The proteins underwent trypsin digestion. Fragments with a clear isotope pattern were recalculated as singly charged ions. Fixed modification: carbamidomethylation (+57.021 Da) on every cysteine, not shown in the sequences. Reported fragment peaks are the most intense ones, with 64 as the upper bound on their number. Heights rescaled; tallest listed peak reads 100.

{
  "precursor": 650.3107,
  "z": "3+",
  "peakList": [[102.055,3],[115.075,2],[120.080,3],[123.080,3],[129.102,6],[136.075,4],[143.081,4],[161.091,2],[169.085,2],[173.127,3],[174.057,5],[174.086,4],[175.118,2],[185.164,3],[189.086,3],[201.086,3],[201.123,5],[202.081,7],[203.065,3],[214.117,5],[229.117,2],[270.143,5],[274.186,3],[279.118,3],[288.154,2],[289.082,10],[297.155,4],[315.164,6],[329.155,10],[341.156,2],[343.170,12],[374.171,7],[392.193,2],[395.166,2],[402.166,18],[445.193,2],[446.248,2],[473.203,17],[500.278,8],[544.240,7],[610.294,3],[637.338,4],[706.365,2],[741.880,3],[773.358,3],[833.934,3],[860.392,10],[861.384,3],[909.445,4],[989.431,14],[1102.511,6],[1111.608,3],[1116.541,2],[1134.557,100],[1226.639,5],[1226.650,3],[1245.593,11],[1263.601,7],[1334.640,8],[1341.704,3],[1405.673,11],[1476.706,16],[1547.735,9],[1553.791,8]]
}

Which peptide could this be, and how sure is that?
1. [+42.0106]-MDLAAAAEPGAGSQHPEVR | secure, 99%

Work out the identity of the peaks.
102.06  imm E
143.08  internal-AA
174.06  b1
175.12  y1
201.09  internal-AE
201.12  internal-DL-CO
214.12  internal-AAA
229.12  internal-DL
274.19  y2
289.08  b2
374.17  a3
402.17  b3
473.20  b4
500.28  y4
544.24  b5
637.34  y5
909.45  y8
1116.54  y11-H2O
1134.56  y11
1245.59  y12-H2O
1263.60  y12
1334.64  y13
1405.67  y14
1476.71  y15
1547.74  y16

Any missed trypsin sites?
The peptide contains none.

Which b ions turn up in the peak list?
b1, b2, b3, b4 and b5.